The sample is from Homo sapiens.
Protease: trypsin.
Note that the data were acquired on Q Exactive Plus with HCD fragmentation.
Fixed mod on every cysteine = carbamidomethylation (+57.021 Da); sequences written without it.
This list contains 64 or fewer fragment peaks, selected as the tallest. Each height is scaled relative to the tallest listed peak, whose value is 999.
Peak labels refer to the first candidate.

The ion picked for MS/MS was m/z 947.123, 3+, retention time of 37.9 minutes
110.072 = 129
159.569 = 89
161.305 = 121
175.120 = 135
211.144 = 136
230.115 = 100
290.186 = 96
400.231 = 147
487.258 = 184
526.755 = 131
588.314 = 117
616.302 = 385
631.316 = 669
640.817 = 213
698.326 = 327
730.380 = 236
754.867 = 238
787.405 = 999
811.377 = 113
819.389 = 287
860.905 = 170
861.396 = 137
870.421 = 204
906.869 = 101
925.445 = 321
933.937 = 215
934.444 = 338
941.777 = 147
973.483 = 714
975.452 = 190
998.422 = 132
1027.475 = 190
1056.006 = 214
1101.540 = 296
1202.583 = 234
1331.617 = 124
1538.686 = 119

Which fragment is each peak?
y_1 = 175.12; y_3 = 400.23; y_4 = 487.26; y_6 = 631.32; y_7 = 730.38; y_8 = 787.41; y_9 = 973.48; y_10 = 1101.54; y_11 = 1202.58; y_12 = 1331.62; b_2 = 211.14; b_5 = 616.30; b_9++ = 526.76; b_11++ = 640.82; b_12++ = 698.33; b_13++ = 754.87; b_14++ = 819.39; b_16++ = 933.94; b_15-H2O++ = 860.91; b_15-NH3++ = 861.40; b_16-NH3++ = 925.45; internal TQ = 230.12; imm(H) = 110.07; b_16++ isotope = 934.44

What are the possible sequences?
1) PIMHHPPNQIDDLETQWGVGSSPQR [0.99]